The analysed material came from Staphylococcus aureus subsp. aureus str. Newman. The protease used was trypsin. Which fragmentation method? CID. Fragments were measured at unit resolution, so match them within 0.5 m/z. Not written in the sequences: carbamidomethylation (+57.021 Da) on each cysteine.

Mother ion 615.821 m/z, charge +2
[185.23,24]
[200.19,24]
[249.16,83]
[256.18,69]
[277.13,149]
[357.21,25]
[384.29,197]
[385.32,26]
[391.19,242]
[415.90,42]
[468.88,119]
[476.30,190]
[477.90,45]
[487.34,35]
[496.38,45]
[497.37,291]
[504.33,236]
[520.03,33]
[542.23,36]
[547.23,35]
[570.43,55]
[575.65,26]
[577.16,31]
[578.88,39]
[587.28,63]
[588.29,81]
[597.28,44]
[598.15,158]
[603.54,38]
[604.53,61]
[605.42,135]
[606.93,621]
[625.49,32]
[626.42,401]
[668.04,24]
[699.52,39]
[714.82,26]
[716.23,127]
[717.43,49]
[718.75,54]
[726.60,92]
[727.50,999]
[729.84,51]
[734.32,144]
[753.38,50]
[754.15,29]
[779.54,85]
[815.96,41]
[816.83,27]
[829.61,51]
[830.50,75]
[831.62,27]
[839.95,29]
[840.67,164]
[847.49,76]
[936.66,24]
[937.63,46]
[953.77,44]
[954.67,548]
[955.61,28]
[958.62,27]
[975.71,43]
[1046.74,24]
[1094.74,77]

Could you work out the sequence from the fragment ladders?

With a charge of 2+, the precursor at m/z 615.821 amounts to 1229.627 Da as a neutral molecule.

The y ions, taken from the C-terminus, build up from water plus a proton (19.018):
y 185.23: +166.21 = residues left unassigned
y 256.18: +70.95 = A
y 384.29: +128.11 = K/Q
y 497.37: +113.08 = L/I
y 626.42: +129.05 = E
y 727.50: +101.08 = T
y 840.67: +113.17 = L/I
y 954.67: +114.00 = N
From the end of the y ladder to the whole peptide (MH+): 275.96 = possibly E + F, or E + M(+15.99), or L/I + Y

Reading from the N-terminal end, the b series starts at a proton (1.007):
b2 277.13: +276.12 = possibly E + F, or E + M(+15.99), or L/I + Y
b3 391.19: +114.06 = N
b4 504.33: +113.14 = L/I
b5 605.42: +101.09 = T
b6 734.32: +128.90 = E
b7 847.49: +113.17 = L/I
Subtract the last b ion from the whole peptide (MH+, less water): 365.13 = residues left unassigned

Putting the steps together: [276.12]NLTEL(K/Q)A[166.21]. This is not a full sequence. Leu and Ile weigh the same, so both are written L.

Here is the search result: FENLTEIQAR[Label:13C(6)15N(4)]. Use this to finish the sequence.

276.12 = FE (calculated 276.111)
166.21 = R[Label:13C(6)15N(4)] (calculated 166.109)
The whole peptide comes to 1229.628 Da, against 1229.627 measured.

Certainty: 99%
Ions assigned:
| m/z | ion |
|---|---|
| 185.23 | y1 |
| 249.16 | a2 |
| 256.18 | y2 |
| 277.13 | b2 |
| 384.29 | y3 |
| 385.32 | y3+i |
| 391.19 | b3 |
| 468.88 | y8-H2O²⁺ |
| 476.30 | a4 |
| 477.90 | y8²⁺ |
| 487.34 | b4-NH3 |
| 497.37 | y4 |
| 504.33 | b4 |
| 587.28 | b5-H2O |
| 588.29 | b5-NH3 |
| 605.42 | b5 |
| 606.93 | p-H2O²⁺ |
| 626.42 | y5 |
| 727.50 | y6 |
| 734.32 | b6 |
| 830.50 | b7-NH3 |
| 831.62 | b7-NH3+i |
| 840.67 | y7 |
| 847.49 | b7 |
| 936.66 | y8-H2O |
| 937.63 | y8-NH3 |
| 954.67 | y8 |
| 955.61 | y8+i |